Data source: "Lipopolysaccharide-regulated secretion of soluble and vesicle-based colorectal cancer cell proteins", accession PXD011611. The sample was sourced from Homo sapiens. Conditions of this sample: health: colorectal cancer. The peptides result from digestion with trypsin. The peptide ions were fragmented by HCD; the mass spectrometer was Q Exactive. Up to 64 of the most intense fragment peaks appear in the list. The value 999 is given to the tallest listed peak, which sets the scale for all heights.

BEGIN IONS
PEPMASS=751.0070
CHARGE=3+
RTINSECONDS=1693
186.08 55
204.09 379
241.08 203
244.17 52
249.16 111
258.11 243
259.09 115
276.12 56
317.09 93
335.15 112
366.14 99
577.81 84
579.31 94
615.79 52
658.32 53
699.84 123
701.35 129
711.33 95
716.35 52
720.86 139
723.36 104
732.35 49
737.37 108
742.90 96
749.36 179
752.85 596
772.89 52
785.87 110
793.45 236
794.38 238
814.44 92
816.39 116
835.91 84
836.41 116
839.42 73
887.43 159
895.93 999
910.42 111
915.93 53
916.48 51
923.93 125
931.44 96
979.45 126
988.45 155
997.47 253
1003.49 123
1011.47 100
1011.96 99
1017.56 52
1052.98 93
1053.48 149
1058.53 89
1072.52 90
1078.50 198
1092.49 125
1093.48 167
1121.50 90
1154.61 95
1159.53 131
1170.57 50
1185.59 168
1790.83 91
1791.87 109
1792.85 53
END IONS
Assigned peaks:
- 276.12: y2
- 1072.52: b9
- 1185.59: b10
- 923.93: b16++
- 988.45: b17++
- 1052.98: b18++
- 258.11: y2-H2O
- 259.09: y2-NH3
- 997.47: b8-H2O
- 979.45: b17-H2O++
- 1053.48: b18++ isotope
What it could be:
- KLEKEEEEGISQE(me)SSEEEQ	0.20
- KLEKEEEEGISQESSE(me)EEQ	0.20
These differ only in where the modification sits.
Observed mass: 2249.999 Da